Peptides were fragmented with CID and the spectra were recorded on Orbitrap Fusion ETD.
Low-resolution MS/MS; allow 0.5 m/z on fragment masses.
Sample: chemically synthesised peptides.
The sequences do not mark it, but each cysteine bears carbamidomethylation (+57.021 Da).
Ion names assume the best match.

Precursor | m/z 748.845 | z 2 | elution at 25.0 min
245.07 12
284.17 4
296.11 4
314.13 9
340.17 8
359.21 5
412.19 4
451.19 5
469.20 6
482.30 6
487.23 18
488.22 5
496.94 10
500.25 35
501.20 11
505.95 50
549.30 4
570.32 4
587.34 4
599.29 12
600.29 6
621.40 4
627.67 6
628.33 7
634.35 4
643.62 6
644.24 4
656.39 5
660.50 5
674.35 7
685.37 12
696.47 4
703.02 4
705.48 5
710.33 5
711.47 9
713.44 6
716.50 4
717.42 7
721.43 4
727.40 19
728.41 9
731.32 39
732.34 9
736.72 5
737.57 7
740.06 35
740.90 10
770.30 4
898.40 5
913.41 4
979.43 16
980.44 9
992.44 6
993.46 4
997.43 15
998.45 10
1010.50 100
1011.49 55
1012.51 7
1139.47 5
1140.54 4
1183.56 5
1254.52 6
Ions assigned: 314.13: y3, 500.25: y5, 599.29: y6, 727.40: y7, 913.41: y9, 1010.50: y10, 505.95: y10(2+), 1139.47: y11, 570.32: y11(2+), 1254.52: y12, 487.23: b4, 770.30: b7, 898.40: b8, 997.43: b9, 1183.56: b11, 711.47: b13(2+), 296.11: y3-H2O, 482.30: y5-H2O, 710.33: y7-NH3, 992.44: y10-H2O, 496.94: y10-H2O(2+), 340.17: b3-H2O, 469.20: b4-H2O, 979.43: b9-H2O, 740.06: parent-H2O(2+), 488.22: b4 isotope, 501.20: y5 isotope, 600.29: y6 isotope, 728.41: y7 isotope, 998.45: b9 isotope, 1011.49: y10 isotope, 1140.54: y11 isotope
Best hit: ELDEPGEQVSVHTG
Match probability: 0.99
Competing matches: none in contention
Mods: none
Chemical formula: C62H97N17O26
Matched intensity: 69%
Cleavages seen: 9 of 13
Stretches of unproven order: E1-L2, G6-E7, S10-V11, H12-T13